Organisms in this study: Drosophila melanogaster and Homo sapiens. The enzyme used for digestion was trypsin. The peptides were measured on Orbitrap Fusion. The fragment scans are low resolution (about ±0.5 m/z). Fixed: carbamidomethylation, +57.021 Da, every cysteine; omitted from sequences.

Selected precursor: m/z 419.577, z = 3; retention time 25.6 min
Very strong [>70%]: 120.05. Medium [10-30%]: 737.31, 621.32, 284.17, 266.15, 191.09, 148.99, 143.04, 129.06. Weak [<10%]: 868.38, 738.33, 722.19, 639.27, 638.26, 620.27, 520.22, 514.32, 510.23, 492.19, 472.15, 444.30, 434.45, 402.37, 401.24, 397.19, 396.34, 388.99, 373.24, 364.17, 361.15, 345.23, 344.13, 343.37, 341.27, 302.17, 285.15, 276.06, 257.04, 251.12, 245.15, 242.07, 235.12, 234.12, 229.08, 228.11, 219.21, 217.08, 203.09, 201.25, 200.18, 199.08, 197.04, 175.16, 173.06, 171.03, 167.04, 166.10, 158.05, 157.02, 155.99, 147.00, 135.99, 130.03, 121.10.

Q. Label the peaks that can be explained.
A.
  147.00 y1
  284.17 y2
  397.19 y3
  510.23 y4
  638.26 y5
  737.31 y6
  868.38 y7
  276.06 b3
  129.06 y1-H2O
  266.15 y2-H2O
  191.09 a2
  361.15 a4
  120.05 Imm-F
  639.27 y5 iso1
  738.33 y6 iso1

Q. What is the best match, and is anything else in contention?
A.
1. FAGLMVQLLHK: firm

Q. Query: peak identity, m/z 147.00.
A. Identity of m/z 147.00: y1 - the last residue (K), charge 1+.

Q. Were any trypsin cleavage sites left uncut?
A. Missed sites: 0.

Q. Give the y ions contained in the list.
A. y1, y2, y3, y4, y5, y6 and y7.

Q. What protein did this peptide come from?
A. Ribosomal RNA small subunit methyltransferase NEP1 (CG3527, Q9W4J5, Drosophila melanogaster), residues 133 to 143 (shared; other genes: 1).